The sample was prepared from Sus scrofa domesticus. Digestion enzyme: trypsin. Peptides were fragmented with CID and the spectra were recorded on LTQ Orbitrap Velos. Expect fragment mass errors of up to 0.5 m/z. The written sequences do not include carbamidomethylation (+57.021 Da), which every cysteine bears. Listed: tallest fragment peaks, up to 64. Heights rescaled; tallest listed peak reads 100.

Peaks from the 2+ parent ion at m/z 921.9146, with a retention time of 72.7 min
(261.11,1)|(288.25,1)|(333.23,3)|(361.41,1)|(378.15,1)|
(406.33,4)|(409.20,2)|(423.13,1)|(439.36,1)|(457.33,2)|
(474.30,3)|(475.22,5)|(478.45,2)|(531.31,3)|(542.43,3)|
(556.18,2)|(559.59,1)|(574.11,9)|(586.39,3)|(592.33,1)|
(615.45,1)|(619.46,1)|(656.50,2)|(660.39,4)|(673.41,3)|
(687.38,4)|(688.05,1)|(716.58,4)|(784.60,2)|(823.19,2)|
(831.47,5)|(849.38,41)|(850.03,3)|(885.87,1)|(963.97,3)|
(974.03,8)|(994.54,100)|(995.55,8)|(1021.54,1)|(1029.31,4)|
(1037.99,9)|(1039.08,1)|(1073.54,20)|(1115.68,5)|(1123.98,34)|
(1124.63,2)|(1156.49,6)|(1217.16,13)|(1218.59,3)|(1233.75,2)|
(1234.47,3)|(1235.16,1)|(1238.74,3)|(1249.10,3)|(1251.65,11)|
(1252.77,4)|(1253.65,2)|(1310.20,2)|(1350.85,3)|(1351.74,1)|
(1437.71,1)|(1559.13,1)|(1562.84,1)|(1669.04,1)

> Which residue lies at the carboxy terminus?
Arginine, symbol R.

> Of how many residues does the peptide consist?
A total of 15 residues.

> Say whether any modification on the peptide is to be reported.
Yes, list acetylation on the N-terminus and oxidation on M1.

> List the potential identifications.
(ac)-M(ox)DTSVQEPPLDYSFR, probability 0.99

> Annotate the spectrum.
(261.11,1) [?]|(288.25,1) [?]|(333.23,3) [?]|(361.41,1) [?]|(378.15,1) [?]|
(406.33,4) [b3]|(409.20,2) [?]|(423.13,1) [?]|(439.36,1) [?]|(457.33,2) [?]|
(474.30,3) [?]|(475.22,5) [b4-H2O]|(478.45,2) [?]|(531.31,3) [?]|(542.43,3) [?]|
(556.18,2) [?]|(559.59,1) [?]|(574.11,9) [b5-H2O]|(586.39,3) [?]|(592.33,1) [?]|
(615.45,1) [?]|(619.46,1) [?]|(656.50,2) [?]|(660.39,4) [?]|(673.41,3) [?]|
(687.38,4) [y5]|(688.05,1) [?]|(716.58,4) [?]|(784.60,2) [?]|(823.19,2) [?]|
(831.47,5) [b7-H2O]|(849.38,41) [b7]|(850.03,3) [?]|(885.87,1) [?]|(963.97,3) [?]|
(974.03,8) [?]|(994.54,100) [y8]|(995.55,8) [y8 isotope]|(1021.54,1) [?]|(1029.31,4) [?]|
(1037.99,9) [?]|(1039.08,1) [?]|(1073.54,20) [?]|(1115.68,5) [?]|(1123.98,34) [y9]|
(1124.63,2) [?]|(1156.49,6) [b10]|(1217.16,13) [?]|(1218.59,3) [?]|(1233.75,2) [y10-H2O]|
(1234.47,3) [?]|(1235.16,1) [?]|(1238.74,3) [?]|(1249.10,3) [?]|(1251.65,11) [y10]|
(1252.77,4) [y10 isotope]|(1253.65,2) [?]|(1310.20,2) [?]|(1350.85,3) [y11]|(1351.74,1) [y11 isotope]|
(1437.71,1) [?]|(1559.13,1) [?]|(1562.84,1) [?]|(1669.04,1) [?]

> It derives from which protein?
Leucine-rich repeat-containing protein 51 (LRRC51, A0A8D0W330), residues 7 to 21 (other genes whose proteins hold it: 3).

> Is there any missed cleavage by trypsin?
No missed cleavages.

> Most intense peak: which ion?
The peak at m/z 994.54 comes from y8, that is, the last 8 residues (PPLDYSFR), charge 1+.